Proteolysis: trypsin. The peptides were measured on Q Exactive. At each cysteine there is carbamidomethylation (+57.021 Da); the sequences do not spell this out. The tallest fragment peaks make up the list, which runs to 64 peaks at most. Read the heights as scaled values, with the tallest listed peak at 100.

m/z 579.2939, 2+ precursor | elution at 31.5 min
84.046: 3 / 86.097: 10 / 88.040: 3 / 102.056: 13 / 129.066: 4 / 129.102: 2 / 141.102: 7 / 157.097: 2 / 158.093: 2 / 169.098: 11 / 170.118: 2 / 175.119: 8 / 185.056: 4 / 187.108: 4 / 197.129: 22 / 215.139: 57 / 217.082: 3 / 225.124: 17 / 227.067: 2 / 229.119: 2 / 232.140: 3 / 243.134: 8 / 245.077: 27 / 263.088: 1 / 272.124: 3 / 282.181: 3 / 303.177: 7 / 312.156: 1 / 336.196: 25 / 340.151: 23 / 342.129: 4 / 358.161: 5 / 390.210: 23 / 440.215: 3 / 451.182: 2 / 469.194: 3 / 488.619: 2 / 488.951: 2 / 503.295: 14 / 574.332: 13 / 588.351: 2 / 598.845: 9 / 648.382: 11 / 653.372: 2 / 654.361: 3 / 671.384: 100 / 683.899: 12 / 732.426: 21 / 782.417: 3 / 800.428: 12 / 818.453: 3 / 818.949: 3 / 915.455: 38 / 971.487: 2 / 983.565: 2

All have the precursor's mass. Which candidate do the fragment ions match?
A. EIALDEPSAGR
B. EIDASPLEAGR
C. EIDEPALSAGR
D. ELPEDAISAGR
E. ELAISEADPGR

C fits best.

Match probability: 0.99
What each peak is: 175.119 = y1 | 232.140 = y2 | 303.177 = y3 | 390.210 = y4 | 503.295 = y5 | 574.332 = y6 | 671.384 = y7 | 336.196 = y7(2+) | 800.428 = y8 | 915.455 = y9 | 243.134 = b2 | 358.161 = b3 | 158.093 = y1-NH3 | 653.372 = y7-H2O | 654.361 = y7-NH3 | 782.417 = y8-H2O | 225.124 = b2-H2O | 340.151 = b3-H2O | 469.194 = b4-H2O | 102.056 = a1 | 215.139 = a2 | 129.066 = AG internal | 141.102 = PA-CO internal | 169.098 = PA internal | 217.082 = DE-CO internal | 227.067 = DE-H2O internal | 229.119 = ID internal | 245.077 = DE internal | 282.181 = PAL internal | 342.129 = DEP internal | 84.046 = Imm-E-H2O | 86.097 = Imm-L/I | 88.040 = Imm-D
Probably co-isolated: VGDPAVGRPAQVAQTLR, 3+, precursor 578.99. Ions: 157.097 = b2 | 272.124 = b3 | 440.215 = b5 | 588.351 = y5 | 983.565 = y9